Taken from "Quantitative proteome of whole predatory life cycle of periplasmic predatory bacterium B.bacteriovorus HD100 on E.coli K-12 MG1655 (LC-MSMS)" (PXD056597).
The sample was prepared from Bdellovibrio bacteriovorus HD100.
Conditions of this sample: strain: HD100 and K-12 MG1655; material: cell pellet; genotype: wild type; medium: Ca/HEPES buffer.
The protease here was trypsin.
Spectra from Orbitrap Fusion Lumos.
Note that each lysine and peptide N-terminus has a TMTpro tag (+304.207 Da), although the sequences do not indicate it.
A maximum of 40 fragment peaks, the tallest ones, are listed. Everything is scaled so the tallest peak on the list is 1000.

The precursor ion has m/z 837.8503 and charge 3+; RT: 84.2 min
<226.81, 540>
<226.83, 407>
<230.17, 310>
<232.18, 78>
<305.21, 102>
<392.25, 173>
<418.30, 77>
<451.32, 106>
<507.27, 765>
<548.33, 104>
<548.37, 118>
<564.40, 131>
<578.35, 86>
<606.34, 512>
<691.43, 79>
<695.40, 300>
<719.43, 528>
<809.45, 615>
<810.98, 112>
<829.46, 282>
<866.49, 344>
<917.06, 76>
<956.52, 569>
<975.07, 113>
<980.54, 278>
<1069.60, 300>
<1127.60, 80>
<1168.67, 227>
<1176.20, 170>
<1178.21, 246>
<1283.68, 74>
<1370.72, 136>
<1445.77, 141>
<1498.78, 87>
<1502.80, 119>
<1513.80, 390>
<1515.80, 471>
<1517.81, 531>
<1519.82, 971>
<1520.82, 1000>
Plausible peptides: {"LIDLYKEHLVDLK": "fairly high"}
Modified residues: only the fixed ones
Calculated monoisotopic mass: 2510.5294 Da
Error: -0.1 ppm
Matched intensity: 5%
Bonds covered: 5 of 12
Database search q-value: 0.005
Protein: ATP-dependent RNA helicase (rhlB, Q6MHS8)
Measured neutral mass: 2510.529 Da
Assigned peaks:
m/z 305.21: whole tag
m/z 418.30: b1
m/z 451.32: y1
m/z 564.40: y2
m/z 810.98: b8²⁺
m/z 917.06: b10²⁺